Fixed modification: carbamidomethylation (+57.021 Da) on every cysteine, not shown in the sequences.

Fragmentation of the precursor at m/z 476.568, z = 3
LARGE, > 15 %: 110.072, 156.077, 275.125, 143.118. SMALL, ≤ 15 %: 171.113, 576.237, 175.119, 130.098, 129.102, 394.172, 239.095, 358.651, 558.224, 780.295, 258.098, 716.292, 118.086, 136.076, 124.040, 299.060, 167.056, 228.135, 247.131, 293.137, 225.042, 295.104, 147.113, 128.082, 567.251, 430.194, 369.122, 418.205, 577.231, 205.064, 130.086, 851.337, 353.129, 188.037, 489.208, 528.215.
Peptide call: HHHYGNVHAVEK (60%); or something else (40%)
Observed mass: 1426.682 Da
Assigned peaks:
110.072: H immonium
275.125: b_2
129.102: y_1-H2O
394.172: b_3-H2O
136.076: Y immonium
247.131: a_2
147.113: y_1
130.086: y_1-NH3

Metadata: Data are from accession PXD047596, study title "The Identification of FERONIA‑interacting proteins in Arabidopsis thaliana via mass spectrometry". Sample origin: Arabidopsis thaliana. Proteolysis was carried out with trypsin. The measurements used Q Exactive HF-X as the mass spectrometer and HCD for fragmentation.